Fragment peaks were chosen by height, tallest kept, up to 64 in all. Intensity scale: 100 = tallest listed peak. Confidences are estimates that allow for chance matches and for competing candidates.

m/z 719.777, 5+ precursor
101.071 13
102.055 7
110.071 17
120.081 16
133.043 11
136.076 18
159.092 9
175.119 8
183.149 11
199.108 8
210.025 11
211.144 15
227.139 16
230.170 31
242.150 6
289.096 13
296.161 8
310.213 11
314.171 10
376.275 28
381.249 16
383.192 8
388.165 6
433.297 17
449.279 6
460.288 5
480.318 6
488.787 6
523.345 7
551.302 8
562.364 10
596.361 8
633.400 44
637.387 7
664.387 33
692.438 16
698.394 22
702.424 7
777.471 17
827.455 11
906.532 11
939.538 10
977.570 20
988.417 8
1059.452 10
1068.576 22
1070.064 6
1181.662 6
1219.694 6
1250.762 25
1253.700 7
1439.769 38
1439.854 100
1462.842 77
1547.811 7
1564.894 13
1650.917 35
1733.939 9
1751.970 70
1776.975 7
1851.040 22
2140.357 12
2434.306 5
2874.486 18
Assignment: [Acetyl]-AISSSSC[Carbamidomethyl]ELPLVAVC[Carbamidomethyl]QVTSTPDK[TMT6plex]QQNFK[TMT6plex] (90%)
Formula: C149[13C]8H258N38[15N]2O51S2; Calculated monoisotopic mass: 3593.8475 Da; From protein: Deaminated glutathione amidase (NIT1, Q86X76); Taxon: Homo sapiens; Observed mass: 3593.849 Da
Matched peaks: imm(Q) (101.071) | imm(E) (102.055) | imm(F) (120.081) | imm(C(cam)) (133.043) | b2 (227.139) | whole tag (230.170) | b3-H2O (296.161) | int PLV (310.213) | b3 (314.171) | y1 (376.275) | int PLVA (381.249) | b4-H2O (383.192) | int VC[Carbamidomethyl]Q (388.165) | int PLVAV (480.318) | y2 (523.345) | y3 (637.387) | y14^2+ (1070.064) | y6 (1250.762) | y8 (1462.842) | y10 (1650.917) | y11 (1751.970) | y12 (1851.040)

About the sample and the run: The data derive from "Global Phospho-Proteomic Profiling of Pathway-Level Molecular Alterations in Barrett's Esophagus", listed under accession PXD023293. Sample species: Homo sapiens. Conditions of this sample: material: esophageal biopsy; multiplexed: Barrett's esophagus, paired adjacent normal and non-Barrett's control biopsies. Digest: trypsin. Mass spectrometer used: Q Exactive HF-X. Multiply charged fragments may be listed at their singly charged m/z, since the data were charge-deconvoluted.